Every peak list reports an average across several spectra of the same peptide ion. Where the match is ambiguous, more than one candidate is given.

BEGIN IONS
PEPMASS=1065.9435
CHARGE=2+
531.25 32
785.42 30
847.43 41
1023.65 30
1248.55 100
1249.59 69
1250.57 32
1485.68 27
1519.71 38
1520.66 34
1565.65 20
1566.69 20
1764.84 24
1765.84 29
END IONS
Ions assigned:
- 847.43: y7
- 1248.55: y10 +WSQ
- 1519.71: y13 +GTL
- 1764.84: y16 +GGM
- 785.42: b9-H3PO4
- 1249.59: y10 isotope
- 1520.66: y13 isotope
- 1765.84: y16 isotope
Proposed peptide: S(+79.97)QAGGMGTLWSQESTPEER, good
Elemental formula: C84H132N25O36PS
Explained intensity: 69%
Order not fixed by the main ion series: S1-A3, G4-M6, G7-L9, W10-Q12, E13-R19

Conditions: The sample was prepared from Plasmodium falciparum. The experiment used CID for fragmentation. Fragment m/z values are accurate only to about 0.5.